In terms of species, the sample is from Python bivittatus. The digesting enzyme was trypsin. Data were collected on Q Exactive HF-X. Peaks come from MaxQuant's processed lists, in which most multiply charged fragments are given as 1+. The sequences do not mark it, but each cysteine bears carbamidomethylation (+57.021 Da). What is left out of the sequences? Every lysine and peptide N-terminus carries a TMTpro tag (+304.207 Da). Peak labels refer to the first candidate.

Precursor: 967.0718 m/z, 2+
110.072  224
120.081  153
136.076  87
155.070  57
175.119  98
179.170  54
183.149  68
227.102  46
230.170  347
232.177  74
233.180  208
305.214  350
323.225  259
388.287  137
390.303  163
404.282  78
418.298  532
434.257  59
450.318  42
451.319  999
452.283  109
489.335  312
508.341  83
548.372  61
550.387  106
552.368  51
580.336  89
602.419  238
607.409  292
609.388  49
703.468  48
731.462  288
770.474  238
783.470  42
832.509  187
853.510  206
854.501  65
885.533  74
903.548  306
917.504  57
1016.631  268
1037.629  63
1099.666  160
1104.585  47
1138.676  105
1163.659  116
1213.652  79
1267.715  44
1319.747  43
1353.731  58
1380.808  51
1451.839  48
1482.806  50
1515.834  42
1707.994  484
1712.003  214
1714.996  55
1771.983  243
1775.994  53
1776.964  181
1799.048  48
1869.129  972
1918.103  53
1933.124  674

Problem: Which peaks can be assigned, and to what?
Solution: 451.319 y1 +K; 550.387 y2 +V; 607.409 y3 +G; 770.474 y4 +Y; 917.504 y5 +M[Oxidation]; 1515.834 y11; 418.298 b1 +L; 489.335 b2 +A; 602.419 b3 +L; 731.462 b4 +E; 832.509 b5 +T; 903.548 b6 +A; 1016.631 b7 +L; 1163.659 b8 +M[Oxidation]; 1482.806 b11 +YGV; 853.510 y5-CH4SO; 1037.629 y7-CH4SO; 1138.676 y8-CH4SO; 1267.715 y9-CH4SO; 1380.808 y10-CH4SO; 1451.839 y11-CH4SO; 885.533 b6-H2O; 1099.666 b8-CH4SO; 1319.747 b10-CH4SO; 390.303 a1; 703.468 a4; 1933.124 precursor; 136.076 Imm-Y; 305.214 cleaved tag

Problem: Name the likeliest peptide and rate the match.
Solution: LALETALM[Oxidation]YGVK 0.99

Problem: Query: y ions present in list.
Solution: y1, y2, y3, y4, y5 and y11.